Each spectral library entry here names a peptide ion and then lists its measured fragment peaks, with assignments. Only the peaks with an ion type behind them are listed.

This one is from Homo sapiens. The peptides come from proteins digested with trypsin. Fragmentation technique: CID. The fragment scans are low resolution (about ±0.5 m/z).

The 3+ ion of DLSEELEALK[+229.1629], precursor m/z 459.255
201.20 8 a2
229.17 6 b2
245.33 13 y2²⁺
280.84 10 y3²⁺
345.31 4 y4²⁺
376.32 100 y1
377.37 11 y1+i
401.88 2 y5²⁺
408.84 7 b7²⁺
435.26 4 b8-H2O²⁺
444.40 27 b8²⁺
489.40 20 y2
490.49 4 y2+i
491.87 5 b9-H2O²⁺
500.92 47 b9²⁺
530.98 2 y7²⁺
560.30 6 y3
561.32 2 y3+i
565.44 4 y8-H2O²⁺
574.40 28 y8²⁺ or b5
687.22 3 b6
816.28 10 b7
817.33 4 b7+i
869.43 4 b8-H2O
887.26 28 b8
888.26 15 b8+i
P(correct): 0.99